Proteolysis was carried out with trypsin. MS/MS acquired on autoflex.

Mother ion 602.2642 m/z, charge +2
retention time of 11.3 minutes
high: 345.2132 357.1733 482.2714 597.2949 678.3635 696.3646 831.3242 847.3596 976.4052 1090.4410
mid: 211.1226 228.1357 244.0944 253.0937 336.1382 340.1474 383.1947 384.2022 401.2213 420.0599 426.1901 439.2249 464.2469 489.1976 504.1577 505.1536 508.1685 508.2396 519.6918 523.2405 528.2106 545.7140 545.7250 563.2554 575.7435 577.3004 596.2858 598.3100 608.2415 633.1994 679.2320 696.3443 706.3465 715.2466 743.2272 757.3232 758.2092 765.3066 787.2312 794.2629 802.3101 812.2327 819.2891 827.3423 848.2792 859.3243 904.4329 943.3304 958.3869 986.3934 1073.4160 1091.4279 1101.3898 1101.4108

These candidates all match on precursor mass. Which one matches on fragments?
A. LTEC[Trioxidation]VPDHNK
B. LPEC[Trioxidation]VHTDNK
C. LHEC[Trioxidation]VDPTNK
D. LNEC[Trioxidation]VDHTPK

LNEC[Trioxidation]VDHTPK (D). b and y ions matched: 2 for A, 2 for B, 2 for C and 12 for D.

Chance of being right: 0.90
Identified fragments: [(228.1357, "b2"), (244.0944, "internal-NE"), (253.0937, "internal-DH"), (340.1474, "b3-NH3"), (345.2132, "y3"), (357.1733, "b3"), (482.2714, "y4"), (508.1685, "b4"), (545.7250, "y9++"), (597.2949, "y5"), (678.3635, "y6-H2O"), (696.3646, "y6"), (831.3242, "a7"), (847.3596, "y7"), (859.3243, "b7"), (943.3304, "b8-NH3"), (958.3869, "y8-H2O"), (976.4052, "y8"), (1073.4160, "y9-NH3"), (1090.4410, "y9")]